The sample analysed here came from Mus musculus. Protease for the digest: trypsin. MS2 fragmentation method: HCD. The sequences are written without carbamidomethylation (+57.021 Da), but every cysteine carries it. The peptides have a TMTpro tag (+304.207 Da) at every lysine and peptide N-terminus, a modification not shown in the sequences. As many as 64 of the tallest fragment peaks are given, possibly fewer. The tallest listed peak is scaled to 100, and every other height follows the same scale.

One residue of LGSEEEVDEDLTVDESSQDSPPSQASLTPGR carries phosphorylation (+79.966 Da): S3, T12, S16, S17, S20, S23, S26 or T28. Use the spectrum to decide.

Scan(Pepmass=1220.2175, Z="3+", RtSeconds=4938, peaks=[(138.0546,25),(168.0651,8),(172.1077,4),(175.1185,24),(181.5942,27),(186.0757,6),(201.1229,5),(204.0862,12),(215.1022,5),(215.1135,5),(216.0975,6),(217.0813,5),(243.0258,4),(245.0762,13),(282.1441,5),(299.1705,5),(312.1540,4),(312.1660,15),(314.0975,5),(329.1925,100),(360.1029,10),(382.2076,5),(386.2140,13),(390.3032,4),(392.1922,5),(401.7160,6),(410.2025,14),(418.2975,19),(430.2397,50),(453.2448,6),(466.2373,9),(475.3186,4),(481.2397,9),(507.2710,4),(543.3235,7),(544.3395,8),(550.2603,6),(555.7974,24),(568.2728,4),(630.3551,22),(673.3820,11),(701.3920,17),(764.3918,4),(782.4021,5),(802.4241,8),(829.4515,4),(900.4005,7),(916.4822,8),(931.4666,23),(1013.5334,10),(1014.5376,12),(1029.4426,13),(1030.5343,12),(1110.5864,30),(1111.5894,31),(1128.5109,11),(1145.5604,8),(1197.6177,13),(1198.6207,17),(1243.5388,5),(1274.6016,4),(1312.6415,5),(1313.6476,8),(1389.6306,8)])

Ion(s) b_5 at 900.4005, b_6 at 1029.4426 and b_7 at 1128.5109: match for S3, no match for T12. The ions b_5 at 900.4005, b_6 at 1029.4426 and b_7 at 1128.5109 fit S3 and not S16. Fits S3, not S17: b_5 at 900.4005, b_6 at 1029.4426 and b_7 at 1128.5109. Result: site S3, LGS[Phospho]EEEVDEDLTVDESSQDSPPSQASLTPGR.

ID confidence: very high, 99%
Labelled peaks:
  329.1925 y_3
  430.2397 y_4
  1111.5894 y_11 13C
  1110.5864 y_11
  555.7974 y_11²⁺
  175.1185 y_1
  931.4666 b_6-H3PO4
  630.3551 y_6
  418.2975 b_1
  701.3920 y_7
  1198.6207 y_12 13C
  312.1660 y_3-NH3
  410.2025 internal-PPSQ
  1197.6177 y_12
  245.0762 internal-DE
  1029.4426 b_6
  1014.5376 y_10 13C
  1030.5343 b_7-H3PO4
  673.3820 b_4-H3PO4
  1128.5109 b_7
  1013.5334 y_10
  360.1029 internal-DED
  481.2397 internal-PPSQA
  916.4822 y_9
  802.4241 b_5-H3PO4
  1389.6306 b_10-H3PO4
  544.3395 b_3-H3PO4
  1145.5604 b_8-H3PO4
  1313.6476 y_13 13C
  900.4005 b_5
  543.3235 y_5
  216.0975 internal-SQ
  1312.6415 y_13
  217.0813 internal-ES
  1243.5388 b_8
  215.1022 internal-VD
  201.1229 internal-TV
  282.1441 internal-SPP
  215.1135 y_2-NH3
  568.2728 internal-PPSQAS
  1274.6016 b_9-H3PO4
  829.4515 y_8
  507.2710 y_10²⁺
  390.3032 a_1
  475.3186 b_2